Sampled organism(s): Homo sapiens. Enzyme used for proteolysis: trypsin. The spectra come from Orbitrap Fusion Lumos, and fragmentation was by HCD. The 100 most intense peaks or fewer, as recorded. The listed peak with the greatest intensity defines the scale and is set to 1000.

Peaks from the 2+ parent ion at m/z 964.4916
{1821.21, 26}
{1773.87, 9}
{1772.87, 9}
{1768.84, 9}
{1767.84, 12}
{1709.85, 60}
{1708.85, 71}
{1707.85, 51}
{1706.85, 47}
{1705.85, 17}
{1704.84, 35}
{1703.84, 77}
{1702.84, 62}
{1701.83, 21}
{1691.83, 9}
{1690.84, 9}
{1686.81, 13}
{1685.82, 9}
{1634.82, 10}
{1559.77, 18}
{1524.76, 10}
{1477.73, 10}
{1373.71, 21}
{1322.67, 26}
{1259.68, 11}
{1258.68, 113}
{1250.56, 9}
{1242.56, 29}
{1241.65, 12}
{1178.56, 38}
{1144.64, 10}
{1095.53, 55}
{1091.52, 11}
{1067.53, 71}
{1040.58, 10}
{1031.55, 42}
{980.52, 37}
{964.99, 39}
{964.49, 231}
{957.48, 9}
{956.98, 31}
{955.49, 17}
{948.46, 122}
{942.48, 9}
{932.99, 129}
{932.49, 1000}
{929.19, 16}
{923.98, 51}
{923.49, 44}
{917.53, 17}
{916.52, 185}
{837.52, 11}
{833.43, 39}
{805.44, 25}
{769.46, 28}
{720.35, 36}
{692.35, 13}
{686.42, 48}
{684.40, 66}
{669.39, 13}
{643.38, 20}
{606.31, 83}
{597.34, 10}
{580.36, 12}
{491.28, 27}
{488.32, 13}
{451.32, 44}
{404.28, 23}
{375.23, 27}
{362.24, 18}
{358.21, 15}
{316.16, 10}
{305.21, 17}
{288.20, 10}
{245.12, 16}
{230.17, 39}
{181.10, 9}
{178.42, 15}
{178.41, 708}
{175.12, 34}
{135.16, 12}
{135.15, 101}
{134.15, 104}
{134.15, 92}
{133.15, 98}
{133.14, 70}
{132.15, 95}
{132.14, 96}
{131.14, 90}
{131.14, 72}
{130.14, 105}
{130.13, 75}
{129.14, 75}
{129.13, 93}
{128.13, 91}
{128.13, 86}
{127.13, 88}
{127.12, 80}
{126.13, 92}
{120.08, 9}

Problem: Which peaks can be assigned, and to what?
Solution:
175.12 → y1 +R
375.23 → y3 +LS
488.32 → y4 +I
686.42 → y6 +PT
980.52 → y8 +FM[+15.9949]
1322.67 → y11 +NID
362.24 → b1 +[+304.2071]-G
491.28 → b2 +E
606.31 → b3 +D
720.35 → b4 +N
833.43 → b5 +I
948.46 → b6 +D
1095.53 → b7 +F
1242.56 → b8 +M[+15.9949]
245.12 → y2-NH3
358.21 → y3-NH3
669.39 → y6-NH3
769.46 → y7-CH4SO
916.52 → y8-CH4SO
1031.55 → y9-CH4SO
1144.64 → y10-CH4SO
1258.68 → y11-CH4SO
1373.71 → y12-CH4SO
1178.56 → b8-CH4SO
692.35 → a4
805.44 → a5
1067.53 → a7
932.49 → p-CH4SO++
955.49 → p-H2O++
964.49 → p++
120.08 → immonium F
305.21 → intact tag
126.13 → tag reporter
127.12 → tag reporter
127.13 → tag reporter
128.13 → tag reporter
128.13 → tag reporter
129.13 → tag reporter
129.14 → tag reporter
130.13 → tag reporter
130.14 → tag reporter
131.14 → tag reporter
131.14 → tag reporter
132.14 → tag reporter
132.15 → tag reporter
133.14 → tag reporter
133.15 → tag reporter
134.15 → tag reporter
134.15 → tag reporter
135.15 → tag reporter
135.16 → tag reporter
917.53 → y8-CH4SO iso1
932.99 → p-CH4SO++ iso1
964.99 → p++ iso1
1259.68 → y11-CH4SO iso1

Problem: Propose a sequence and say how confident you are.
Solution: [+304.2071]-GEDNIDFM[+15.9949]PTILSR (confidence 99%)

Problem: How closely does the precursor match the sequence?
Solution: The m/z calculates to 964.4914, so the error is +0.2 ppm.

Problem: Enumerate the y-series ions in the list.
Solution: y1, y3, y4, y6, y8 and y11.